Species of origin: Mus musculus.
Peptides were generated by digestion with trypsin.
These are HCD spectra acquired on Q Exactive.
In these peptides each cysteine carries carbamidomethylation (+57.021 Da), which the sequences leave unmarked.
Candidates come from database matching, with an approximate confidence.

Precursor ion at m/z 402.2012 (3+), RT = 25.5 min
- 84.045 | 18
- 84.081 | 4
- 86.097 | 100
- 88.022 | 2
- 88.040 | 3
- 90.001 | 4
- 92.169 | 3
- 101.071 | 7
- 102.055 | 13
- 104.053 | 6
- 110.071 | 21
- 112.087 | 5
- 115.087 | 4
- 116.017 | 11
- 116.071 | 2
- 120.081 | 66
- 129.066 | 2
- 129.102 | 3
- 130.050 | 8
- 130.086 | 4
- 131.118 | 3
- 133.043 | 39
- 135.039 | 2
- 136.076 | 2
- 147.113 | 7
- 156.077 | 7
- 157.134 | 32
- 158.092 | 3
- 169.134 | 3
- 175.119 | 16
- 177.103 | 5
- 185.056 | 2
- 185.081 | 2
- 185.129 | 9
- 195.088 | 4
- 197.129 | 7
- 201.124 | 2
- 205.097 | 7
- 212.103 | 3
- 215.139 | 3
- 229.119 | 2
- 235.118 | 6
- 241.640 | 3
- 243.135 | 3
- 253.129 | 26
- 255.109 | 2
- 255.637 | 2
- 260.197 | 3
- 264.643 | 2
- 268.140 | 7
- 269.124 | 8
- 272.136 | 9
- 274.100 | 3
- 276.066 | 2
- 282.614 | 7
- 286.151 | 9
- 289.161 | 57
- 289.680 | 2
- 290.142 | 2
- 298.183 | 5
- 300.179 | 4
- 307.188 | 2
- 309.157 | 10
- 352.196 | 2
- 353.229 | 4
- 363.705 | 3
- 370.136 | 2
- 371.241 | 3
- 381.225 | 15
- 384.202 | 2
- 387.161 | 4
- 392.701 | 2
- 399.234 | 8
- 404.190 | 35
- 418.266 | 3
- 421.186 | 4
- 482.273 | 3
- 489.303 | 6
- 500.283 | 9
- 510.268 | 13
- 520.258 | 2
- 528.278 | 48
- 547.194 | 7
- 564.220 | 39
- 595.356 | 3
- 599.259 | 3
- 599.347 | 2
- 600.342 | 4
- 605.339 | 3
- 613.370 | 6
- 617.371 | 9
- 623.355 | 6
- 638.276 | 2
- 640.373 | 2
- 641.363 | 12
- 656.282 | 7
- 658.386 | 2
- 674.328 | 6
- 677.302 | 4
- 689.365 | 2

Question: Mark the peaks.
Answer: y1 at 175.119; y2 at 289.161; y3 at 404.190; y4 at 564.220; y4^2 at 282.614; y5 at 677.302; b2 at 286.151; b3 at 399.234; b4 at 528.278; b4^2 at 264.643; b5 at 641.363; y1-17 at 158.092; y2-17 at 272.136; y3-17 at 387.161; y4-17 at 547.194; y4-17^2 at 274.100; b2-18 at 268.140; b2-17 at 269.124; b3-18 at 381.225; b4-18 at 510.268; b4-18^2 at 255.637; b5-18 at 623.355; a1 at 102.055; a3 at 371.241; a4 at 500.283; a5 at 613.370; int LE-28 at 215.139; int LE at 243.135; int CD at 276.066; imm. E-18 at 84.045; imm. L/I at 86.097; imm. D at 88.040; imm. R-17 at 112.087; imm. C(cam) at 133.043

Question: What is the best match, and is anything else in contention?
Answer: ERLELCDNR
Probability: 0.99
Other candidates: none

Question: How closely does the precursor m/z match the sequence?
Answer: Calculated m/z 402.1961 implies an error of +12.6 ppm.

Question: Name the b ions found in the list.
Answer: b2, b3, b4 and b5.

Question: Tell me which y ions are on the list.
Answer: y1, y2, y3, y4 and y5.